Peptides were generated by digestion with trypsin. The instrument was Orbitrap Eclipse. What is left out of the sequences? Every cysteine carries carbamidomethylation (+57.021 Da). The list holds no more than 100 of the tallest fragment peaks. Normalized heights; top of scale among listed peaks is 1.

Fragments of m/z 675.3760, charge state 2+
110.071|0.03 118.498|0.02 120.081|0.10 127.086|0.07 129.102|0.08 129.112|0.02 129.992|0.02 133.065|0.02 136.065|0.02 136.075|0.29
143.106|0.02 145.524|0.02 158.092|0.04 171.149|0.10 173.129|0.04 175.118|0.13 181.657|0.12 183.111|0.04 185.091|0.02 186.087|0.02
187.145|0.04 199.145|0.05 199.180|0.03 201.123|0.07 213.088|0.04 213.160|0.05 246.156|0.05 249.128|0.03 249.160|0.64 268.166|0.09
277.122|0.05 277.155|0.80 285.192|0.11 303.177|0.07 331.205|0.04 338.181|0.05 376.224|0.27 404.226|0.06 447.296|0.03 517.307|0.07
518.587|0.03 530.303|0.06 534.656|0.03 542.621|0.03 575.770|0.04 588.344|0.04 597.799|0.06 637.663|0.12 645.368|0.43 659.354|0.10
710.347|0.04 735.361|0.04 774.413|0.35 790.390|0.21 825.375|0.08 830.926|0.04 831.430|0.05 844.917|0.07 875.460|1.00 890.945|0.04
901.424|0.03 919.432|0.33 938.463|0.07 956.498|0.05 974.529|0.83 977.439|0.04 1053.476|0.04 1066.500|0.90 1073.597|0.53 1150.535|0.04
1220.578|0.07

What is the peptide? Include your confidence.
YLVVTEGALTGAR - firm

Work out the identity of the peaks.
* 875.460 = y9+
* 974.529 = y10+
* 277.155 = b2+
* 249.160 = a2+
* 1073.597 = y11+
* 645.368 = y7+
* 774.413 = y8+
* 136.075 = imm Y
* 376.224 = b3+
* 175.118 = y1+
* 171.149 = int VV-CO
* 201.123 = int VT
* 517.307 = y5+
* 303.177 = y3+
* 404.226 = y4+
* 246.156 = y2+
* 213.160 = int LV
* 199.145 = int VV
* 158.092 = y1-NH3+
* 173.129 = int VT-CO
* 588.344 = y6+
* 183.111 = int VT-H2O

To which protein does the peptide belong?
FHA domain-containing protein FhaB (fhaB, P9WJB5), residues 63 to 75.

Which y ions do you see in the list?
y1, y2, y3, y4, y5, y6, y7, y8, y9, y10 and y11.

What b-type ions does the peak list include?
b2 and b3.